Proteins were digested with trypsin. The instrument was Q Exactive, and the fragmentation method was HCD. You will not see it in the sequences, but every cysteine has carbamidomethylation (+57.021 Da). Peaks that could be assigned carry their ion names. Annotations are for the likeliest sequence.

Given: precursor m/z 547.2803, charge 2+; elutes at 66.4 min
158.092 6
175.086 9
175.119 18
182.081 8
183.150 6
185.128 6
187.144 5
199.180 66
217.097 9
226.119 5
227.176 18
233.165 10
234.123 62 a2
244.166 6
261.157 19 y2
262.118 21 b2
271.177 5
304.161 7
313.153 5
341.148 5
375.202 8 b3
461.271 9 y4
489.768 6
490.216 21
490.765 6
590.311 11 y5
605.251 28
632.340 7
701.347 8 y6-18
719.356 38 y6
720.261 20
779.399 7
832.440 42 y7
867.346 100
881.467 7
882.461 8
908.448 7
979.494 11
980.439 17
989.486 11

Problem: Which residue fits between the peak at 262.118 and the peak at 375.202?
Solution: It works out to 113.084, which fits leucine or isoleucine (L/I) (residue mass 113.084).

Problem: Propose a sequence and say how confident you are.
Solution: NFIEETVNK
Match confidence: 99%

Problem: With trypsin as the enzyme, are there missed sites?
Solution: No site was missed.

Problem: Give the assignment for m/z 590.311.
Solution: mz=590.311; ion=y5; description=the last 5 residues (ETVNK), charge 1+

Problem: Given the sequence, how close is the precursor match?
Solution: The deviation from the calculated m/z of 547.2798 is +0.8 ppm.